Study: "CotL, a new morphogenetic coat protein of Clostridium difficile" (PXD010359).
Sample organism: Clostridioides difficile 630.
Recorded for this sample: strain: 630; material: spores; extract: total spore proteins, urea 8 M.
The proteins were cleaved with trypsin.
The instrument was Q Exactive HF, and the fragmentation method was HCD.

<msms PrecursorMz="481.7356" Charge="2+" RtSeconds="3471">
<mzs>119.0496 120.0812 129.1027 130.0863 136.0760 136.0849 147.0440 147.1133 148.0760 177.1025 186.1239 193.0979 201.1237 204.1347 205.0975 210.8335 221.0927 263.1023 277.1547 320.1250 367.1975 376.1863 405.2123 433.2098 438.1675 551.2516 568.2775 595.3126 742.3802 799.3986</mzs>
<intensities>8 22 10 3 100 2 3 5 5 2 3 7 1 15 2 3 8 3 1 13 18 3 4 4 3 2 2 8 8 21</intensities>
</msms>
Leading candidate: YGFDLYGK (confident)
Mods: none; Molecular formula: C47H63N9O13; Calculated monoisotopic mass: 961.4545 Da; Error: +2.2 ppm; Cleavages seen: 6 of 7; From protein: Ribosomal protein uS12 methylthiotransferase RimO (rimO, Q18BJ2); Protein's organism: Clostridioides difficile; Neutral mass: 961.457 Da; Order taken from the database: D4-L5
Peak identities: 136.08 immonium Y, 120.08 immonium F, 799.40 y7, 367.20 y3, 204.13 y2, 320.13 int. GFD, 129.10 y1-H2O, 221.09 b2, 742.38 y6, 595.31 y5, 193.10 a2, 147.11 y1, 433.21 int. GFDL, 130.09 y1-NH3, 263.10 int. FD, 376.19 int. FDL, 186.12 y2-H2O, 177.10 int. GF-CO, 205.10 int. GF, 277.15 int. LY